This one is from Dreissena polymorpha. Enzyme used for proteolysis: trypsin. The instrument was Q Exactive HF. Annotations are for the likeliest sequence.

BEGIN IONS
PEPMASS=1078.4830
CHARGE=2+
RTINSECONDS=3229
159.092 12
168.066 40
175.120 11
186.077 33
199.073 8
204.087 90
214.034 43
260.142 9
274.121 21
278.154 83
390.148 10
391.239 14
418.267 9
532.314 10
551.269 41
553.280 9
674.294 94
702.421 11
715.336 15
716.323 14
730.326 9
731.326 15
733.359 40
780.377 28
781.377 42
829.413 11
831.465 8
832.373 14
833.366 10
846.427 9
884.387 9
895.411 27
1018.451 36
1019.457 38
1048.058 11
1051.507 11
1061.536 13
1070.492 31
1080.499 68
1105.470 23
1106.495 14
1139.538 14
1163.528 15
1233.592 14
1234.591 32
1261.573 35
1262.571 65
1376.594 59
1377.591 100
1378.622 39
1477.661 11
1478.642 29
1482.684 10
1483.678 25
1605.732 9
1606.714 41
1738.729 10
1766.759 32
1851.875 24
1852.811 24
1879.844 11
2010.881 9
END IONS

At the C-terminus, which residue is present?
Lysine, K.

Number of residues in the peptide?
Its length is 18 residues.

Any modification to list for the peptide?
Yes; carbamidomethylation on C2 and carbamidomethylation on C15.

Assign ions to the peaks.
  278.154 y2
  391.239 y3
  551.269 y4
  780.377 y6
  895.411 y7
  1051.507 y9
  1482.684 y13
  274.121 b2
  674.294 b5
  731.326 b6
  832.373 b7
  1018.451 b8
  1105.470 b9
  1261.573 b11
  1376.594 b12
  1477.661 b13
  1605.732 b14
  260.142 y2-H2O
  730.326 b13-H2O²⁺
  390.148 internal TQC(cam)
  159.092 imm. W
  1019.457 b8 isotope

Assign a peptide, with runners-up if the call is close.
IC(cam)REDGTWSGVDTQC(cam)IMK
ID confidence: 99%

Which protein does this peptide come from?
Sushi, von Willebrand factor type A, EGF and pentraxin domain-containing protein 1 (DPMN_082738, A0A9D3Y9T2), residues 420 to 437.

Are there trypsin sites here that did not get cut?
Yes; the enzyme missed 1, after R3.

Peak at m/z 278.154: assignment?
The annotation at m/z 278.154 is y2, which stands for the last 2 residues (MK), charge 1+.

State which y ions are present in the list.
y2, y3, y4, y6, y7, y9 and y13.